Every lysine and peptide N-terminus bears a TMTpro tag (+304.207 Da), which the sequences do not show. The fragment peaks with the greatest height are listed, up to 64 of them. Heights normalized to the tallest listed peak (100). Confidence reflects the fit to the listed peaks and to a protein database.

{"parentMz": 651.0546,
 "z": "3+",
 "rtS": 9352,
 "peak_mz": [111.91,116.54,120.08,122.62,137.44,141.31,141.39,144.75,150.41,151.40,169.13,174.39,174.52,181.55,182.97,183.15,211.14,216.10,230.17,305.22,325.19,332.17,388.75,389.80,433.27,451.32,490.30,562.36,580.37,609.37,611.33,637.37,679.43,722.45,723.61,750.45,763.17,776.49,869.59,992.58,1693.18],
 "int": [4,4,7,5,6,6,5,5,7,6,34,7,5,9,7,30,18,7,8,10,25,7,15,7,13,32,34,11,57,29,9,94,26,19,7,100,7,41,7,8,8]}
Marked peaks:
451.32  y1
580.37  y2
679.43  y3
776.49  y4
388.75  y4 2+
433.27  b1
490.30  b2
637.37  b3
750.45  b4
562.36  y2-H2O
609.37  a3
722.45  a4
183.15  LP-CO internal
211.14  LP internal
216.10  NT internal
325.19  PLN internal
120.08  imm(F)
305.22  tag ion
Proposed sequence: QGFLPLNTPVEK
Match probability: 99%
Modifications: only the fixed ones
Formula: C78[13C]14H149N17[15N]4O24
Calculated monoisotopic mass: 1950.1435 Da
Bonds covered: 8 of 11
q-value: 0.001
Protein match: RIMS-binding protein 2 (Rimbp2, Q80U40)

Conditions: Source species: Mus musculus. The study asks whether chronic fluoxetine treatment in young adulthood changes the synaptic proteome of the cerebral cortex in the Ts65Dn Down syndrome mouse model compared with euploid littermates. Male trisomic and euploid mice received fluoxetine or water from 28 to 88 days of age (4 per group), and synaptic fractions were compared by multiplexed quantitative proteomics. Conditions of this sample: strain: Ts65Dn x B6C3F1 offspring; material: cerebral cortex synaptic fraction; extract: Triton-insoluble synaptic fraction. Proteolysis: trypsin. Data were collected on Orbitrap Fusion.